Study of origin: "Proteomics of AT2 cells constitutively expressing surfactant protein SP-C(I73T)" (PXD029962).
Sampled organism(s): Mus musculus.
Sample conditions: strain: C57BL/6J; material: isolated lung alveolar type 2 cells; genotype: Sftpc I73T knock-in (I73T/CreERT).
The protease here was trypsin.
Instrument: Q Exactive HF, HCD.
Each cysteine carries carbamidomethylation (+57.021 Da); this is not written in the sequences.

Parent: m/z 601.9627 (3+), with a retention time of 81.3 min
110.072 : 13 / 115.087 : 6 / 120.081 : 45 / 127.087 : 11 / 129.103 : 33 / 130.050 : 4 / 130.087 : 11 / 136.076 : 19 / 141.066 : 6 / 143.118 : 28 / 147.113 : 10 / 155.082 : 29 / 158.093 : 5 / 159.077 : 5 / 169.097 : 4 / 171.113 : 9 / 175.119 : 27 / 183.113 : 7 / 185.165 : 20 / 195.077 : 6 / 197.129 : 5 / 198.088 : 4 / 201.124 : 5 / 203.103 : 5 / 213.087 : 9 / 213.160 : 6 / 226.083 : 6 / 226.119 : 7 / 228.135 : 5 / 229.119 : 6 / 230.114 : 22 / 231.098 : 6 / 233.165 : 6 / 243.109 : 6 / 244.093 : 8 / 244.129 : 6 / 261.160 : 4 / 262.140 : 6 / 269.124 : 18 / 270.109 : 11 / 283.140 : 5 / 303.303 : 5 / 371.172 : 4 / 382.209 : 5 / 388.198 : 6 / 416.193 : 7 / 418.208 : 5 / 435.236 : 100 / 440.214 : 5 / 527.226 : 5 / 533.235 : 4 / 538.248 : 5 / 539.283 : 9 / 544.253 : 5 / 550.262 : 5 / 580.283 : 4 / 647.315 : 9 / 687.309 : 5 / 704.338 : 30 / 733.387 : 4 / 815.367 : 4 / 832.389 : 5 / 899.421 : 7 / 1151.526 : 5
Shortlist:
1. GLGTEVPGNFQGPDPYR 0.99
PTMs: none
Cleavages seen: 8 of 16
Organism: Mus musculus
Neutral mass: 1802.866 Da
Identified fragments: 120.081 = imm(F), 127.087 = PG-CO internal, 136.076 = imm(Y), 141.066 = GT-H2O internal, 143.118 = a_2, 155.082 = PG internal, 158.093 = y_1-NH3, 159.077 = GT internal, 171.113 = b_2, 175.119 = y_1, 197.129 = VP internal, 201.124 = EV-CO internal, 203.103 = TE-CO internal, 213.087 = PD internal, 228.135 = b_3, 229.119 = EV internal, 231.098 = TE internal, 269.124 = PGN internal, 270.109 = GPD internal, 283.140 = QGP internal, 416.193 = PGNF internal, 418.208 = y_3-NH3, 435.236 = y_3, 440.214 = b_5-H2O, 533.235 = y_4-NH3, 538.248 = y_9-H2O²⁺, 539.283 = b_6-H2O, 544.253 = PGNFQ internal, 550.262 = y_4, 647.315 = y_5, 687.309 = y_6-NH3, 704.338 = y_6, 815.367 = y_7-NH3, 832.389 = y_7